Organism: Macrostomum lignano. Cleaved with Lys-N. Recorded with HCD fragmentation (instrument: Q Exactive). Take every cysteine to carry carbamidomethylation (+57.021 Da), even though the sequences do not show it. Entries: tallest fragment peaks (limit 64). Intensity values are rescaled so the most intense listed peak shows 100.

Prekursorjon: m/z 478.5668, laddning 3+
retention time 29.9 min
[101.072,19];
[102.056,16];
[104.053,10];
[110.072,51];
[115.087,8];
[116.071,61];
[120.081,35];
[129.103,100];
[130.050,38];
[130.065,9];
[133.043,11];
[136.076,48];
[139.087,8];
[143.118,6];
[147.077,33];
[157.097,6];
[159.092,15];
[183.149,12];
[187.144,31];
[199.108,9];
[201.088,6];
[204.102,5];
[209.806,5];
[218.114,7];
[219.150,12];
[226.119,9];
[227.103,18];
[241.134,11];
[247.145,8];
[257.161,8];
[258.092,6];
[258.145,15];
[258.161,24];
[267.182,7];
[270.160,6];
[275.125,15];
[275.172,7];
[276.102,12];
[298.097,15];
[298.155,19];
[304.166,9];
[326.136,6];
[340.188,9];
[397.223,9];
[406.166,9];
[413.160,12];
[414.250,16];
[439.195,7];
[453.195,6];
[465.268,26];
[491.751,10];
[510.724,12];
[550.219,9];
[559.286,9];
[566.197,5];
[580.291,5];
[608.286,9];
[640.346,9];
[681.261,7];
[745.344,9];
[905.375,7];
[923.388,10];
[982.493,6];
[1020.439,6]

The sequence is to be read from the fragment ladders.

Converting the precursor at m/z 478.5668 (3+) to neutral mass gives 1432.679 Da.

Take water plus a proton (19.018) as the start and read the y series from the C-terminus:
y1 116.071: +97.053 = P
y2 276.102: +160.031 = C(+57.02)
y3 413.160: +137.058 = H
y4 550.219: +137.059 = H
y5 681.261: +131.042 = M
y7 923.388: +242.127 = a mass that would fit E + L/I, or K + N
y8 1020.439: +97.051 = P
Gap between the last y ion and the whole peptide (MH+): 413.25 = a gap, not read here

The b-ion series, read from the N-terminus, with a start of 1.007 (one proton):
b ion 414.250: +413.243 = a gap, not read here
b ion 640.346: +226.096 = a mass that would fit E + P

Between the cleavages of b 640.346 and y 923.388, by the precursor mass: 129.04 = E
Between the cleavages of b 640.346 and y 681.261, by the precursor mass: 113.09 = L/I

These steps get as far as <413.243>PELMHHCP, leaving the gaps open. L stands for leucine or isoleucine, which have the same mass.

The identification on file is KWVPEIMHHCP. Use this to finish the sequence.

413.243 Da is KWV, whose residues add up to 413.243.
Its calculated mass is 1432.674 Da, and the precursor gives 1432.679.

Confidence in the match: 0.99
Ions assigned: 102.06 (Imm-E); 104.05 (Imm-M); 110.07 (Imm-H); 116.07 (y1+); 133.04 (Imm-C(cam)); 159.09 (Imm-W); 258.09 (y2-H2O+); 276.10 (y2+); 298.16 (b2-NH3+); 340.19 (int. PEI); 397.22 (b3-NH3+); 406.17 (int. MHH); 413.16 (y3+); 414.25 (b3+); 453.20 (y7-H2O++); 510.72 (y8++); 550.22 (y4+); 566.20 (int. MHHC); 608.29 (int. PEIMH); 640.35 (b5+); 681.26 (y5+); 745.34 (int. PEIMHH); 905.38 (y7-H2O+); 923.39 (y7+); 1020.44 (y8+)